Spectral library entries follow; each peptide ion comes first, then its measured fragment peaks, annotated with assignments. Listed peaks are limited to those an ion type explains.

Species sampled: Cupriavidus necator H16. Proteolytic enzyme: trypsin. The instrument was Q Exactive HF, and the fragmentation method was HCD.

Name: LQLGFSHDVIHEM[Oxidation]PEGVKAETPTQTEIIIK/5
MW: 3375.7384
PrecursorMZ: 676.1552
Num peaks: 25
242.150 100 b2+
260.197 29 y2+
355.234 9 b3+
373.280 13 y3+
430.230 9 int KAET
457.265 8 int TEII
486.365 19 y4+
513.301 8 y9-NH3++
521.811 34 y9++
572.334 9 y10++
615.407 18 y5+
716.455 61 y6+
756.386 27 y20+++
762.370 11 b13++
779.050 8 b21+++
827.493 12 y7-NH3+
844.514 35 y7+
845.085 9 b23+++
875.414 9 b15++
927.516 20 y17++
945.560 19 y8+
953.461 19 b17++
1024.606 10 y9-H2O+
1025.601 11 y9-H2O+ iso1
1042.615 61 y9+
Est. probability: 0.99

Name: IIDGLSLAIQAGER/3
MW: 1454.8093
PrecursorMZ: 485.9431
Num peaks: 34
101.071 12 immonium Q
143.118 25 int GL-CO
157.134 15 int LA-CO
171.113 10 int GL
173.129 7 int LS-CO
175.119 30 y1+
185.129 8 int LA
187.072 9 int GE
199.181 72 a2+
201.123 8 int LS
227.175 19 b2+
242.150 9 int IQ
258.145 7 int GLS
271.638 21 y5-H2O++
272.160 6 int SLA
286.140 26 int IDG
337.185 6 y6++
361.183 42 y3+
373.171 7 int DGLS
399.224 11 b4+
432.220 82 y4+
542.269 12 y5-H2O+
543.252 28 y5-NH3+
560.279 100 y5+
581.329 21 b6-H2O+
599.340 13 b6+
673.363 46 y6+
684.429 6 a7+
694.414 6 b7-H2O+
712.424 6 b7+
744.400 41 y7+
783.463 8 b8+
857.486 12 y8+
944.516 16 y9+
Est. probability: 0.99

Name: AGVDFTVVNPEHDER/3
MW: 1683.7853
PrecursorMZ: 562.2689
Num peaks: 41
120.081 19 immonium F
129.066 13 b2+
129.102 22 int GV-CO
157.097 8 int GV
171.149 9 int VV-CO
173.129 19 int TV-CO
175.119 11 y1+
183.113 10 int TV-H2O
187.108 8 int VD-CO
199.144 6 int VV
201.124 25 int TV
214.119 8 int VN
215.103 14 int VD
228.134 16 b3+
231.113 11 int FT-H2O
235.108 17 int DF-CO
249.124 8 int FT
263.103 14 int DF
272.124 14 int GVD
313.187 7 int VVN
343.162 18 b4+
346.140 24 int DFT-H2O
364.150 24 int DFT
391.675 31 y6++
419.189 10 y3+
448.697 19 y7++
463.219 12 int VDFT
498.230 17 y8++
547.766 13 y9++
556.247 21 y4+
598.289 21 y10++
671.824 9 y11++
672.326 12 y11++ iso1
685.292 8 y5+
729.336 17 y12++
782.343 100 y6+
879.361 6 y7-NH3+
896.386 64 y7+
995.454 60 y8+
1094.525 15 y9+
1195.571 9 y10+
Est. probability: 0.99